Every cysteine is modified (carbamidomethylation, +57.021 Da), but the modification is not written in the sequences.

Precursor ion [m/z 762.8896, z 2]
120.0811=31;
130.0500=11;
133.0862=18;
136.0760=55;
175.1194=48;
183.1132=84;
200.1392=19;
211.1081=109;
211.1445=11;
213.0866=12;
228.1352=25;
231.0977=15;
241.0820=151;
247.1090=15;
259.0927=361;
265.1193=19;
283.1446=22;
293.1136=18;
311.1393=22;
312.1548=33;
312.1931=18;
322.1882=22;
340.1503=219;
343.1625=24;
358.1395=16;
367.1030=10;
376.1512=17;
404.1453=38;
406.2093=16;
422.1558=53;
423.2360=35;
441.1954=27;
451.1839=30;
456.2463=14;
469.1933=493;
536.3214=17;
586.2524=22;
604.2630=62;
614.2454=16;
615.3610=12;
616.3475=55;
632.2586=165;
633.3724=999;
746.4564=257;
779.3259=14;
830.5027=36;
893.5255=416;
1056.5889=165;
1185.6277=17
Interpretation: [-17.0265]-QVEEYFIPLTFR, 0.99
Modified residues: cyclisation to pyroglutamate on the N-terminus
Chemical formula: C74H105N15O20
Cleavages seen: 10 of 11
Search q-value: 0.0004
Protein match: Protein phosphatase PP2A regulatory subunit A (BJF96_g4544, A0A2J8EHM3)
Neutral mass: 1523.765 Da
Residues whose order the peaks leave open: Q1-V2
Interpreted peaks:
175.1194: y(1)
322.1882: y(2)
423.2360: y(3)
536.3214: y(4)
633.3724: y(5)
746.4564: y(6)
893.5255: y(7)
1056.5889: y(8)
1185.6277: y(9)
211.1081: b(2)
340.1503: b(3)
469.1933: b(4)
632.2586: b(5)
779.3259: b(6)
406.2093: y(3)-NH3
615.3610: y(5)-H2O
616.3475: y(5)-NH3
451.1839: b(4)-H2O
614.2454: b(5)-H2O
183.1132: a(2)
312.1548: a(3)
441.1954: a(4)
604.2630: a(5)
211.1445: int(IP)
231.0977: int(EE-CO)
241.0820: int(EE-H2O)
259.0927: int(EE)
265.1193: int(EY-CO)
283.1446: int(YF-CO)
293.1136: int(EY)
311.1393: int(YF)
312.1931: int(PLT)
404.1453: int(EEY-H2O)
422.1558: int(EEY)
120.0811: imm. F
136.0760: imm. Y

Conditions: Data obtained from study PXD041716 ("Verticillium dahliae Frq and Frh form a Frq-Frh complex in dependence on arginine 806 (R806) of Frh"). The sample was taken from Verticillium dahliae JR2. Experimental condition: strain: JR2; material: mycelium; medium: simulated xylem medium; time: 2 days; extract: GFP pull-down eluate. The sample was digested using trypsin. Mass spectrometer used: Q Exactive HF. Processing: isotope clusters collapsed and converted to charge 1; other peaks left as measured.